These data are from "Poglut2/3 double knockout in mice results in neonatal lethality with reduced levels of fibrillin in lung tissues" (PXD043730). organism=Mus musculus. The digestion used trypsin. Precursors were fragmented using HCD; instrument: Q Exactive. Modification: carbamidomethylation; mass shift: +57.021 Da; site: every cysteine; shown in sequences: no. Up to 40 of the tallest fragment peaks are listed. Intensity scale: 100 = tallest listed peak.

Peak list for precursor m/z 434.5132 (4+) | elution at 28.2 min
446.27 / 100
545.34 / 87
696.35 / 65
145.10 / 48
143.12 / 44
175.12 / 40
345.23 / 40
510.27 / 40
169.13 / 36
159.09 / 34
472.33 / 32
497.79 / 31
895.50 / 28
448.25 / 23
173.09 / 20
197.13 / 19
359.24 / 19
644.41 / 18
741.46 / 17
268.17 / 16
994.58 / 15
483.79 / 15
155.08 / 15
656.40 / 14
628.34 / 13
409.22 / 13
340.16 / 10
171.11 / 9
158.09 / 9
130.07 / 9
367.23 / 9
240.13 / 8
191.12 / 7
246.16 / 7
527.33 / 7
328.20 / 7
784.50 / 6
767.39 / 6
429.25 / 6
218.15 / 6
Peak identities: 175.12: y1 +R, 345.23: y3 +GI, 446.27: y4 +T, 545.34: y5 +V, 644.41: y6 +V, 741.46: y7 +P, 628.34: b6, 895.50: b9 +PGL, 448.25: b9^2, 994.58: b10 +V, 497.79: b10^2, 158.09: y1-17, 328.20: y3-17, 429.25: y4-17, 527.33: y5-18, 143.12: internal GL-28, 155.08: internal PG, 169.13: internal VP-28, 171.11: internal GL, 197.13: internal VP, 268.17: internal PGL, 367.23: internal PGLV
Peptide: KGQKGEPGLVPVVTGIR
P(correct): 99%
Mods: none
Chemical formula: C77H135N23O22
Calculated mass: 1734.0152 Da
Precursor mass error: +4.9 ppm
Explained intensity: 62%
Protein: Collagen alpha-2(V) chain (Col5a2, Q3U962)
Species: Mus musculus
Observed mass: 1734.024 Da
Order not shown by the fragments: K1-E6, P7-L9, G15-I16